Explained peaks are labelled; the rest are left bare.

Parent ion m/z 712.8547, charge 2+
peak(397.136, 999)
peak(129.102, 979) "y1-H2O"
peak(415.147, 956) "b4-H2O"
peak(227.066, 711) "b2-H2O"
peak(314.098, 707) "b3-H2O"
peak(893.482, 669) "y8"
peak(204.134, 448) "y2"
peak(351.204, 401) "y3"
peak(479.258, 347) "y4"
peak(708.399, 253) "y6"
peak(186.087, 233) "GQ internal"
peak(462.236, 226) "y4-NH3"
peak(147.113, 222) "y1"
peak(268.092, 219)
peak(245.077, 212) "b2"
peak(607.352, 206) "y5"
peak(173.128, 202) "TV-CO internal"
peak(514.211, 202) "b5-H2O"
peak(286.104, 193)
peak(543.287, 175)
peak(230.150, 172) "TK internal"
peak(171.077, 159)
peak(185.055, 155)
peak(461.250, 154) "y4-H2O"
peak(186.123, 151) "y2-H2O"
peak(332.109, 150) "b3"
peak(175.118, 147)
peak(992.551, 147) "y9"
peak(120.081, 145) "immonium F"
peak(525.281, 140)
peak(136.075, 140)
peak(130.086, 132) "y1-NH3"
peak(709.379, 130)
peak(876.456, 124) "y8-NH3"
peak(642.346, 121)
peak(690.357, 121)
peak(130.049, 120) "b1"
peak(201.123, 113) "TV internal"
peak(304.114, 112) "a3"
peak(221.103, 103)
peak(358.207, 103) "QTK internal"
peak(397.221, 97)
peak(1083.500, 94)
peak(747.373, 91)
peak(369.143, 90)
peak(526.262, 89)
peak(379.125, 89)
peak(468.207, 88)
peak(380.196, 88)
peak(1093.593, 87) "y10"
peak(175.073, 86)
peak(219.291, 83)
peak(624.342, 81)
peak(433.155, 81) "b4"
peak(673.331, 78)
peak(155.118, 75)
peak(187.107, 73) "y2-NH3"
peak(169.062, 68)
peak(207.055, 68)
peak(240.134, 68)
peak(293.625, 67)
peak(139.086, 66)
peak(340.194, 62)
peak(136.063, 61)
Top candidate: [Acetyl]-SDSTVGQTKQFGK (very strong, 99%)
Chemical formula: C60H97N17O23 | Precursor error: +0.4 ppm | Share of listed intensity explained: 67% | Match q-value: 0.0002 | Measured neutral mass: 1423.695 Da

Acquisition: Sample conditions: material: conidial surface peptides (trypsin shaving); medium: potato dextrose agar. Proteolysis was carried out with trypsin. Data acquired on Q Exactive HF.